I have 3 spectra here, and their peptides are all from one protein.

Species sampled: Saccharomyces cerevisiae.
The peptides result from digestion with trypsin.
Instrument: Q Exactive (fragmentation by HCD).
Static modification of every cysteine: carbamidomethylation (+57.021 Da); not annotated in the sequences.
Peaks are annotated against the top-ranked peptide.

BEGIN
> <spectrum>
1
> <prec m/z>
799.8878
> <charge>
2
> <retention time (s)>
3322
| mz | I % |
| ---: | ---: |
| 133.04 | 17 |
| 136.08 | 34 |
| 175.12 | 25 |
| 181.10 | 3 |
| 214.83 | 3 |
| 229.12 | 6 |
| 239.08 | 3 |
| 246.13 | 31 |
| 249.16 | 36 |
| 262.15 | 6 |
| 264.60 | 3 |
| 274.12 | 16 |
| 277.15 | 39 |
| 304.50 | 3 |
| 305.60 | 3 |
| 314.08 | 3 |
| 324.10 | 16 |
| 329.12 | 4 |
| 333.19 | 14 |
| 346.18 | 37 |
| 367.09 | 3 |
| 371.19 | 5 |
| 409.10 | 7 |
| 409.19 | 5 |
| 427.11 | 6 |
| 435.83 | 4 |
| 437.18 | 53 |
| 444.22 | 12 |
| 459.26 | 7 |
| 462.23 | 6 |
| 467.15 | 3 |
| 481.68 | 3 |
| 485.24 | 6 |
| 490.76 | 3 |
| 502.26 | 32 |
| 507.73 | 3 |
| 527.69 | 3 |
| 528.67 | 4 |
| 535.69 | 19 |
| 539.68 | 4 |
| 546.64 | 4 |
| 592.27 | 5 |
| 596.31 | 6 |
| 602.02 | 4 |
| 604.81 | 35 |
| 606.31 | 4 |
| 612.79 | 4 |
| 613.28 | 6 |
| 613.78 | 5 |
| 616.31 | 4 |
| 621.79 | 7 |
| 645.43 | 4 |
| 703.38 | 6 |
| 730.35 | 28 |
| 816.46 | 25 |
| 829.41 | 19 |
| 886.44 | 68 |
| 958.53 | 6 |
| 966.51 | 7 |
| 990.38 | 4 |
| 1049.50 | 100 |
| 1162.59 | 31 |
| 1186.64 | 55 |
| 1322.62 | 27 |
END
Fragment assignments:
| m/z | ion |
|---|---|
| 133.04 | C(cam) immonium |
| 136.08 | Y immonium |
| 175.12 | y1 |
| 246.13 | int(CI-CO) |
| 249.16 | a2 |
| 274.12 | int(CI) |
| 277.15 | b2 |
| 324.10 | int(YC) |
| 409.19 | a3 |
| 437.18 | b3 |
| 485.24 | y4-NH3 |
| 502.26 | y4 |
| 616.31 | y5 |
| 730.35 | y6 |
| 829.41 | y7 |
| 886.44 | y8 |
| 1049.50 | y9 |
| 1162.59 | y10 |
| 1322.62 | y11 |
Top hit: IYCIYGVNNPTER 0.99

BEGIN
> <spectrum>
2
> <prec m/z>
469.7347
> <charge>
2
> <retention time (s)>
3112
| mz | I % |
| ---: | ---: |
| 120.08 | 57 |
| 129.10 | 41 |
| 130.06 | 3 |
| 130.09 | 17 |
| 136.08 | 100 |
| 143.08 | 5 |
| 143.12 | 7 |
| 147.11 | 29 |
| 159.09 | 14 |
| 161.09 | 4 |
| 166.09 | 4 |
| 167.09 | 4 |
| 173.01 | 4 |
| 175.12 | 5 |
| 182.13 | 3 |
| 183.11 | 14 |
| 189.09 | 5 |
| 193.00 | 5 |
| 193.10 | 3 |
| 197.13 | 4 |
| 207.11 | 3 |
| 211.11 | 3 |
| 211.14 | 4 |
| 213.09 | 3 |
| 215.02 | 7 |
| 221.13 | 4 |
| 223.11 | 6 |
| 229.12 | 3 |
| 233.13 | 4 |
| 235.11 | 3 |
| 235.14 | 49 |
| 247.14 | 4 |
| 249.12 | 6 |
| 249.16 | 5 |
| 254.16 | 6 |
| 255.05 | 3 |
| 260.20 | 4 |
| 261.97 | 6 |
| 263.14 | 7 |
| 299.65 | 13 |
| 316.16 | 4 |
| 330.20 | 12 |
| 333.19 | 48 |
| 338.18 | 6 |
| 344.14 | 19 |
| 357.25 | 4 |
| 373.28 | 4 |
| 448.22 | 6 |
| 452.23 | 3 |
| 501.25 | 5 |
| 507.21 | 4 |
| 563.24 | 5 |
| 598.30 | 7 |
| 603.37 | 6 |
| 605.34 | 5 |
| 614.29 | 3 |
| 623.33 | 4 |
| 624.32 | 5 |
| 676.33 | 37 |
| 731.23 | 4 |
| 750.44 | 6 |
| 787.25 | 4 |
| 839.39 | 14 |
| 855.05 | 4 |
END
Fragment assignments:
| m/z | ion |
|---|---|
| 129.10 | y1-H2O |
| 130.09 | y1-NH3 |
| 136.08 | Y immonium |
| 147.11 | y1 |
| 159.09 | W immonium |
| 229.12 | int(LD) |
| 235.14 | a2 |
| 263.14 | b2 |
| 316.16 | y2-NH3 |
| 333.19 | y2 |
| 344.14 | int(LDD) |
| 448.22 | y3 |
| 507.21 | int(YLDD) |
| 563.24 | y4 |
| 676.33 | y5 |
| 839.39 | y6 |
Top hit: VYLDDWK 0.99

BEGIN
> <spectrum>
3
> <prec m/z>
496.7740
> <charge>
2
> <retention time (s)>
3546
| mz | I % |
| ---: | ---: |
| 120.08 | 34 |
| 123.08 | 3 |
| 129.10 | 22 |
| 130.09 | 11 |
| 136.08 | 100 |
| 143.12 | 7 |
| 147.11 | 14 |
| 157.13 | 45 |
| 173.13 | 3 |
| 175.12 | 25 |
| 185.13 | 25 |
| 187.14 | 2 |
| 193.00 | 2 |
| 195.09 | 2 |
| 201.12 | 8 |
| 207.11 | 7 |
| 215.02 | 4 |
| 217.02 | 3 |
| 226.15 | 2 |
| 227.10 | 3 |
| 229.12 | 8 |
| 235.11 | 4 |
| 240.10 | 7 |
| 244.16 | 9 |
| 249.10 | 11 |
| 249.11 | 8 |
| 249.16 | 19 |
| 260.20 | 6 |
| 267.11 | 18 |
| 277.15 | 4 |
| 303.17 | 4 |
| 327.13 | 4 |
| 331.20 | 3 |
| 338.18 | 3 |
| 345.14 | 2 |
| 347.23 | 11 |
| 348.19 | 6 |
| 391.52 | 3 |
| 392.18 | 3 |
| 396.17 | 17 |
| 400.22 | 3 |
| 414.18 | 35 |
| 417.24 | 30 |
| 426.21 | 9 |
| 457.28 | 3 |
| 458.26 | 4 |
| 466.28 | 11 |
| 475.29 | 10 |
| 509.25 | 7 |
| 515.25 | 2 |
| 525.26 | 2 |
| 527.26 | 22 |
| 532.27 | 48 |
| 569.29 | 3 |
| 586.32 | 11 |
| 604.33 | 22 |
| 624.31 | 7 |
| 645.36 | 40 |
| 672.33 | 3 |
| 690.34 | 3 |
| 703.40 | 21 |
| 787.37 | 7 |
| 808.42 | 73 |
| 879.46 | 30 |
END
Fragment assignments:
| m/z | ion |
|---|---|
| 136.08 | Y immonium |
| 157.13 | a2 |
| 175.12 | y1 |
| 185.13 | b2 |
| 201.12 | int(LD-CO) |
| 207.11 | int(AY-CO) |
| 229.12 | int(LD) |
| 235.11 | int(AY) |
| 249.16 | int(YL-CO) |
| 277.15 | int(YL) |
| 348.19 | b3 |
| 392.18 | int(YLD) |
| 400.22 | y3-NH3 |
| 417.24 | y3 |
| 515.25 | y4-NH3 |
| 532.27 | y4 |
| 645.36 | y5 |
| 808.42 | y6 |
| 879.46 | y7 |
Top hit: LAYLDLER 0.99

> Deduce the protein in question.
Phospholipid:diacylglycerol acyltransferase (LRO1, P40345).

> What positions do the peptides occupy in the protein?
VYLDDWK (120-126), LAYLDLER (288-295), IYCIYGVNNPTER (524-536).

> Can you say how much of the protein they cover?
28 of 661 residues, which is 4%.